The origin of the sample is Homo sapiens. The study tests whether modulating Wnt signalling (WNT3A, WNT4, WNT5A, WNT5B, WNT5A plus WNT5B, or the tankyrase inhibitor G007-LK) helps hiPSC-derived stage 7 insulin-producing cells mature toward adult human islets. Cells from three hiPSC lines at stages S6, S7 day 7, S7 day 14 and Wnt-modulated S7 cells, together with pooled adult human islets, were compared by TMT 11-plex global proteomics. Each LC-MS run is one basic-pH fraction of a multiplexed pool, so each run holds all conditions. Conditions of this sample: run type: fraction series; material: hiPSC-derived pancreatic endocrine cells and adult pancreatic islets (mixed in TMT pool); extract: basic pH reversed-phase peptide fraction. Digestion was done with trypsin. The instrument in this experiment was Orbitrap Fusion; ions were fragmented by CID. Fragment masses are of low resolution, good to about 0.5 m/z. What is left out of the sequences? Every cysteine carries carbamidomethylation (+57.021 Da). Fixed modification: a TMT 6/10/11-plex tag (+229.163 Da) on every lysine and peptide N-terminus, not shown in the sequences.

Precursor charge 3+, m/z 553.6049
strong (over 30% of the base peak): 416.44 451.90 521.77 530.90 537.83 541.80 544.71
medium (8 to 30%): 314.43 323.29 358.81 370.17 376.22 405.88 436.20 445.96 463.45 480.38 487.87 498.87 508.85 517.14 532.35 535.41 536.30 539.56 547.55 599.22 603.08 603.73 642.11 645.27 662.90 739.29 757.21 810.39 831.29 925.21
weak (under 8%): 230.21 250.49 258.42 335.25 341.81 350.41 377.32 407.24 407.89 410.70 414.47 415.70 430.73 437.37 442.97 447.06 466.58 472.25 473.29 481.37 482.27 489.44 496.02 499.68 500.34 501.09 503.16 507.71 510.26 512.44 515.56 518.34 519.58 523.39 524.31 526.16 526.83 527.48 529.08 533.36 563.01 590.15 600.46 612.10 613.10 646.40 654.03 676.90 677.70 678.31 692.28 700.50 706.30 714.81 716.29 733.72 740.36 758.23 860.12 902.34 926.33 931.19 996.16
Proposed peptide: SVTQADAGTYTCR, 99%
Modified residues: only the fixed ones | Elemental formula: C65[13C]4H112N19[15N]O25S | Mass error: -0.2 ppm | Explained intensity: 36% | Bonds covered: 8 of 12 | Protein: Kin of IRRE-like protein 1 (KIRREL1, Q96J84) | Taxon: Homo sapiens | Observed mass: 1657.793 Da | Residues the ladder does not order: S1-T3, T11-R13
Assignments: b4++ at 323.29, b5++ at 358.81, y6-H2O++ at 370.17, b6++ at 416.44, y3+ at 436.20, y3+ isotope at 437.37, b7++ at 451.90, b8++ at 480.38, b3+ at 517.14, b3+ isotope at 518.34, b9-H2O++ at 521.77, b9++ at 530.90, precursor-H2O+++ at 547.55, y4+ at 599.22, b4+ at 645.27, b4+ isotope at 646.40, b11++ or y12-H2O++ at 662.90, b5+ at 716.29, y6+ at 757.21, y6+ isotope at 758.23, b6+ at 831.29, b7+ at 902.34